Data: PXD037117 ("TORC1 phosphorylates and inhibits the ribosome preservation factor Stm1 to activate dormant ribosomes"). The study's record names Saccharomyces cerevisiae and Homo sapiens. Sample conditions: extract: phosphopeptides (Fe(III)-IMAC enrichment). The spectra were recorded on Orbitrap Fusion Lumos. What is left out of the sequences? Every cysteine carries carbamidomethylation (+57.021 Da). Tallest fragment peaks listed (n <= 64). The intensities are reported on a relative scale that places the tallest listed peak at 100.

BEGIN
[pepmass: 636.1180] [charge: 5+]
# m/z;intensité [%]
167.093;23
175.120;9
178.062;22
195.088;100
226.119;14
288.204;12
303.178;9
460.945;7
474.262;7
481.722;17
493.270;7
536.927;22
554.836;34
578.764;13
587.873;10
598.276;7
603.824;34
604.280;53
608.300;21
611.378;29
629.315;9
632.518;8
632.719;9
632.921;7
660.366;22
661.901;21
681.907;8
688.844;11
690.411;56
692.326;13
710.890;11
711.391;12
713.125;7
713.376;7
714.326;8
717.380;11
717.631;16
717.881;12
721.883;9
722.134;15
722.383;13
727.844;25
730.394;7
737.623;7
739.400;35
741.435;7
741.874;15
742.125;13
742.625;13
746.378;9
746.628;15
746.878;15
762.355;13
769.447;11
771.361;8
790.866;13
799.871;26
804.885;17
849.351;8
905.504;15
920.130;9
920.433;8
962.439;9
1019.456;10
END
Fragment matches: 167.09 is a2, 175.12 is y1, 195.09 is b2, 226.12 is internal-PQ, 288.20 is y2, 474.26 is y11^3, 481.72 is b9^2, 493.27 is y12^3, 554.84 is y9-H3PO4^2, 578.76 is b11^2, 603.82 is y9^2, 611.38 is y10-H3PO4^2, 632.52 is parent-H2O^5, 632.72 is parent-NH3^5, 632.92 is parent-NH3^5 13C, 660.37 is y10^2, 661.90 is y11-H3PO4^2, 690.41 is y12-H3PO4^2, 692.33 is b14^2, 710.89 is y11^2, 711.39 is y11^2 13C, 727.84 is b15^2, 730.39 is y12-H2O^2, 739.40 is y12^2, 762.36 is b16-H2O^2, 769.45 is y14-H3PO4^2, 771.36 is b16^2, 790.87 is b17-H2O^2, 799.87 is b17^2, 849.35 is b8, 905.50 is y18-H3PO4^2, 920.43 is y7-NH3, 962.44 is b9, 1019.46 is b10
Best hit: GHPQADENLGHLGGASGTGTLLRPKS[+79.9663]QELR
Reliability: secure, 99%
Also possible: none close
Formula: C130H215N44O47P | Calculated mass: 3175.5524 Da | Precursor mass error: +0.4 ppm | Intensity explained: 62% | Backbone bonds with an ion: 15 of 29 | Precursor neutral mass: 3175.554 Da | Residues whose order the peaks leave open: G1-H2, P3-N8, L12-G14, L22-E28